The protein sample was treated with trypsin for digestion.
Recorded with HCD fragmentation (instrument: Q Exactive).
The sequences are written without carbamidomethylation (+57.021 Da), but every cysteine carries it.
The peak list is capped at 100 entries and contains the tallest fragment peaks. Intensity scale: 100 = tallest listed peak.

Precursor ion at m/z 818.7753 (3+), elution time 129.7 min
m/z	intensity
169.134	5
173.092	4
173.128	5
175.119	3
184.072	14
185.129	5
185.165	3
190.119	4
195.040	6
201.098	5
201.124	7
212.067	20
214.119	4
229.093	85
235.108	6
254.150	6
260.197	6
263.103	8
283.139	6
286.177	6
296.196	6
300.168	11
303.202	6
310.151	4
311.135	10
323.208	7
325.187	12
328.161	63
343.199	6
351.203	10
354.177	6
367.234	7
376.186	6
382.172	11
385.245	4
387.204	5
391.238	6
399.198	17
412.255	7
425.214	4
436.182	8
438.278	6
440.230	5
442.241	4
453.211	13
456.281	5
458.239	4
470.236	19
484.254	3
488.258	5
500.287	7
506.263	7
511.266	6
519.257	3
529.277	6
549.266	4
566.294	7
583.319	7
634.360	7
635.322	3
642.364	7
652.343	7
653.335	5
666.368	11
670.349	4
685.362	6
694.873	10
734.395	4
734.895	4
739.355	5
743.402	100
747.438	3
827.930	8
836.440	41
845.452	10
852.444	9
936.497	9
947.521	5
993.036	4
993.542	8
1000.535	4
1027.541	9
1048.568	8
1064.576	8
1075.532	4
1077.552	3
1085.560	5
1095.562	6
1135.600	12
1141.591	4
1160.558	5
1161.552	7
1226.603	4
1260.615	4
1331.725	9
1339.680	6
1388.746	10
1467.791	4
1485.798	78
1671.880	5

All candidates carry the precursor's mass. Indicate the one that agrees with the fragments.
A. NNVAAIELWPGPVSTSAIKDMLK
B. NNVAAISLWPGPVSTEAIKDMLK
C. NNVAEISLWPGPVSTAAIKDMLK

B
Matched b and y ions per candidate: 12 for A, 24 for B and 9 for C.

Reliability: very strong
Interpreted peaks:
* 743.402 = y14++
* 229.093 = b2+
* 1485.798 = y14+
* 328.161 = b3+
* 836.440 = y15++
* 212.067 = b2-NH3+
* 470.236 = b5+
* 399.198 = b4+
* 453.211 = b5-NH3+
* 1135.600 = y10+
* 382.172 = b4-NH3+
* 300.168 = a3+
* 666.368 = y12++
* 694.873 = y13++
* 1388.746 = y13+
* 311.135 = b3-NH3+
* 351.203 = internal PGPV
* 1331.725 = y12+
* 936.497 = y17++
* 993.542 = y18++ iso1
* 1048.568 = y9+
* 827.930 = y15-NH3++
* 201.124 = internal IS
* 652.343 = b7-H2O+
* 500.287 = internal ISLW
* 566.294 = b6-NH3+
* 634.360 = y5+
* 506.263 = y4+
* 583.319 = b6+
* 254.150 = internal GPV
* 391.238 = y3+
* 343.199 = internal AAIS
* 260.197 = y2+
* 201.098 = a2+
* 173.128 = internal IS-CO
* 1671.880 = y15+
* 947.521 = y8+
* 387.204 = internal SLW
* 185.129 = internal AI
* 488.258 = y4-H2O+
* 1467.791 = y14-H2O+
* 385.245 = internal AISL
* 310.151 = b3-H2O+
* 442.241 = a5+
* 993.036 = y18++
* 734.895 = y14-NH3++
* 734.395 = y14-H2O++
* 214.119 = internal NV
* 670.349 = b7+
* 747.438 = y6+
* 484.254 = internal SLWP